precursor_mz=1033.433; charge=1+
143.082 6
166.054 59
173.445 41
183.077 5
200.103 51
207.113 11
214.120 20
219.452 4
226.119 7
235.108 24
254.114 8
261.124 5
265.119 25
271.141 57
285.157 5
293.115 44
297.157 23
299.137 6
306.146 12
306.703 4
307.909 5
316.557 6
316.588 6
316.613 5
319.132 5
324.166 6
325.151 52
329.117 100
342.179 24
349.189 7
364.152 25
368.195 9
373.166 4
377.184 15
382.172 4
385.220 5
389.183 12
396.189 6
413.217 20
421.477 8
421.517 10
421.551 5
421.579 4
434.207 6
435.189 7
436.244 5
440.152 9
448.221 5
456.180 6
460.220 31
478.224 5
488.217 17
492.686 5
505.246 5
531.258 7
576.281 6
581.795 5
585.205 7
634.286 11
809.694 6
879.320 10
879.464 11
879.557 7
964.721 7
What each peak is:
int. AA 143.082
y1 166.054
b2 200.103
int. AY-CO 207.113
int. AAA 214.120
int. AY 235.108
y2-CH4SO 265.119
b3 271.141
int. YE 293.115
int. AAY 306.146
b4-H2O 324.166
b4-NH3 325.151
y2 329.117
b4 342.179
int. AYE 364.152
int. AAAY 377.184
a5 385.220
b5-NH3 396.189
b5 413.217
int. AAYE 435.189
y3-H2O 440.152
int. YEY 456.180
b6 576.281
Interpretation: AQAAAYEYM(ox) (near certain, 99%)
PTMs: oxidation on M9 | Share of listed intensity explained: 63% | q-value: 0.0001 | Residues whose order the peaks leave open: A1-Q2

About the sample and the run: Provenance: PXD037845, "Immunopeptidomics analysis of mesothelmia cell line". The sample derives from Homo sapiens. There was no protease digestion in this experiment. The instrument was Orbitrap Fusion.